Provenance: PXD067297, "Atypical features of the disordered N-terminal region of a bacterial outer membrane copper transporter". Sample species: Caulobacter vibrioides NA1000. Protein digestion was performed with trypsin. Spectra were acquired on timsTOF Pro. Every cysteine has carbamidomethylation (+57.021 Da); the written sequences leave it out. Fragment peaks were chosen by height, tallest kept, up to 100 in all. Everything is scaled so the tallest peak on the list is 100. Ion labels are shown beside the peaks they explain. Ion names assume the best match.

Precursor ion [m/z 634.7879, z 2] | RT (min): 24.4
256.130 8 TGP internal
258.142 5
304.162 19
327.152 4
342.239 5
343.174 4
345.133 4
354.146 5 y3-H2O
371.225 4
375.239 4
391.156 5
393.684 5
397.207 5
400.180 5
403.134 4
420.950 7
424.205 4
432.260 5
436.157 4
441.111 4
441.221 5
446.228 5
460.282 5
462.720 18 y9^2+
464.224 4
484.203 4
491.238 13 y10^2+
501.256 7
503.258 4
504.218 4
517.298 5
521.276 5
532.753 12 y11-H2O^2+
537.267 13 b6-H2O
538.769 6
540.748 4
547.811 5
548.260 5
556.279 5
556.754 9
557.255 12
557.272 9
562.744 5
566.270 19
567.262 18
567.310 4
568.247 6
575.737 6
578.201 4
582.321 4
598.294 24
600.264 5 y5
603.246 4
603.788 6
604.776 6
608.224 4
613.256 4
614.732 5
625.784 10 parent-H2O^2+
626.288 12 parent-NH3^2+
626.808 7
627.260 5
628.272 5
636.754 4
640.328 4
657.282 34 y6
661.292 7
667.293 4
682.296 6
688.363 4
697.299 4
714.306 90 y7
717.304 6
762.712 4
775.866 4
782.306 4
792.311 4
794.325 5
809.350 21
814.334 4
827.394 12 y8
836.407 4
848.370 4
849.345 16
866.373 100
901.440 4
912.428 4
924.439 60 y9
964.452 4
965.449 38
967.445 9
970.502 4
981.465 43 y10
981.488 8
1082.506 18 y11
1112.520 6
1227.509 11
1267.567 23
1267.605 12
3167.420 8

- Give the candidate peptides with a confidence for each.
  ADTGPIGGDLSHE
Assignment confidence: 99%

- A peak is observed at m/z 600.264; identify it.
  m/z 600.264 = y5; the last 5 residues (DLSHE), charge 1+.

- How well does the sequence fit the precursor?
  Compared with the calculated m/z (634.7913), the error amounts to -5.4 ppm.